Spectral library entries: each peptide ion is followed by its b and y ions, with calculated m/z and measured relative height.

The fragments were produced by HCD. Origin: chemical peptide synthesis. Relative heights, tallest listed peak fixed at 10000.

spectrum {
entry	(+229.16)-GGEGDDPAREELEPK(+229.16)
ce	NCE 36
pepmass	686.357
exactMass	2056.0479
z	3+
376.276 100 "y1"
473.256 200 "b3"
473.328 1400 "y2"
542.765 100 "b9^2"
602.371 200 "y3"
645.304 1000 "b5"
649.369 10000 "y9^2"
671.807 200 "b11^2"
706.883 700 "y10^2"
715.455 300 "y4"
760.331 4700 "b6"
792.871 500 "b13^2"
844.498 100 "y5"
973.540 100 "y6"
}

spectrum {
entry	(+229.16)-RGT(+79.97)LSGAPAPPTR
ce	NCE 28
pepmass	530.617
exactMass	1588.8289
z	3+
175.119 900 "y1"
222.150 200 "b2^2"
235.640 1100 "y4^2"
312.657 3401 "b3^2"
319.685 2500 "y6^2"
355.203 300 "y7^2"
369.199 400 "b4^2"
373.219 200 "y3"
412.715 2100 "b5^2"
441.226 1801 "b6^2"
470.272 2700 "y4"
476.744 10000 "b7^2"
541.309 600 "y5"
560.789 2100 "b9^2"
609.316 200 "b10^2"
638.362 6499 "y6"
708.366 200 "b12^2"
709.399 600 "y7"
766.421 2300 "y8"
853.453 1300 "y9"
952.481 400 "b7"
966.537 1000 "y10"
}

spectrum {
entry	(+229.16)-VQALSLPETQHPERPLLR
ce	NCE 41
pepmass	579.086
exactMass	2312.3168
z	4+
175.119 2500 "y1"
329.239 2200 "b1"
440.772 900 "y7^2"
457.297 5898 "b2"
491.604 300 "y12^3"
498.340 1700 "y4"
509.301 1100 "y8^2"
528.334 9102 "b3"
573.331 700 "y9^2"
623.854 4199 "y10^2"
641.418 4399 "b4"
654.441 600 "y5"
688.376 2500 "y11^2"
728.450 6001 "b5"
736.902 10000 "y12^2"
793.444 400 "y13^2"
836.960 1000 "y14^2"
841.534 400 "b6"
880.536 1200 "y7"
1017.595 200 "y8"
}

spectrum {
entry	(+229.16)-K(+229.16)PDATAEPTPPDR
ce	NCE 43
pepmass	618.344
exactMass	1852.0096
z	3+
175.119 6602 "y1"
242.629 500 "y4^2"
290.146 200 "y2"
294.218 1600 "b1^2"
342.744 200 "b2^2"
387.199 900 "y3"
400.258 10000 "b3^2"
435.776 1400 "b4^2"
484.251 3301 "y4"
486.300 3000 "b5^2"
521.818 2200 "b6^2"
585.299 400 "y5"
586.340 3501 "b7^2"
587.428 1899 "b1"
634.866 700 "b8^2"
682.352 3799 "y6"
685.390 300 "b9^2"
799.508 600 "b3"
811.394 300 "y7"
839.956 200 "b12^2"
870.545 200 "b4"
882.432 500 "y8"
971.593 200 "b5"
983.479 200 "y9"
1042.630 300 "b6"
1054.516 1300 "y10"
1169.543 200 "y11"
1171.672 300 "b7"
1266.596 1200 "y12"
}

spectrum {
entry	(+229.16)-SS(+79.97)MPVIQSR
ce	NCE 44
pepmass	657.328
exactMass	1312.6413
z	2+
175.119 10000 "y1"
262.151 1899 "y2"
317.202 4299 "b1"
390.210 1500 "y3"
484.201 1000 "b2"
503.294 1200 "y4"
602.362 800 "y5"
615.241 600 "b3"
699.415 4199 "y6"
811.362 700 "b5"
830.455 1500 "y7"
}

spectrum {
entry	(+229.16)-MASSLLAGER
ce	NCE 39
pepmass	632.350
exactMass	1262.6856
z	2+
175.119 10000 "y1"
304.162 500 "y2"
361.211 3799 "b1"
432.248 2000 "b2"
519.280 1300 "b3"
545.304 800 "y5"
606.312 4500 "b4"
658.388 600 "y6"
719.396 8701 "b5"
745.420 1200 "y7"
832.480 6299 "b6"
903.489 6699 "y9"
960.539 1600 "b8"
1089.581 2400 "b9"
}